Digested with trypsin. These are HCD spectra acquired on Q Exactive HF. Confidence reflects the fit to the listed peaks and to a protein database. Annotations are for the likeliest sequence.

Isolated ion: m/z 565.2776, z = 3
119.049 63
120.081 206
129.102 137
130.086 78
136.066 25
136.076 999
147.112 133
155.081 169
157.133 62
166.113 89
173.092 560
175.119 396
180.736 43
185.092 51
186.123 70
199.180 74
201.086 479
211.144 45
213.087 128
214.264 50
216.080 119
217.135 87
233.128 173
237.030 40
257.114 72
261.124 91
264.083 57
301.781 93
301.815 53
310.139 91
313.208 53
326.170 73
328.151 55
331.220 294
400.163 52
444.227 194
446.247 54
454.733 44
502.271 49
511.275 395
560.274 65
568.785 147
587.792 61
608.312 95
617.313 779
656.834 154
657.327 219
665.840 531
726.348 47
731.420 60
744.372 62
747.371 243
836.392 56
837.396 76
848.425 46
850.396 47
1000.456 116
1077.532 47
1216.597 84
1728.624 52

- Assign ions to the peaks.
  y1 at 175.119 | y2 at 331.220 | y2^2+ at 166.113 | y3 at 446.247 | y7^2+ at 454.733 | y8^2+ at 511.275 | y9^2+ at 568.785 | y10^2+ at 617.313 | y11^2+ at 665.840 | y11^3+ at 444.227 | y12^2+ at 747.371 | b2 at 201.086 | y2-H2O at 313.208 | y5-NH3 at 657.327 | y8-H2O^2+ at 502.271 | y9-NH3^2+ at 560.274 | y10-NH3 at 1216.597 | y10-H2O^2+ at 608.312 | y11-H2O^2+ at 656.834 | a2 at 173.092 | int. PD-CO at 185.092 | int. PD at 213.087 | int. YP-CO at 233.128 | int. YP at 261.124 | int. PPD at 310.139 | int. PDL at 326.170 | imm. F at 120.081 | imm. Y at 136.076

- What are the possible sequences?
  1) AEYPPDLFSVEDRR	very high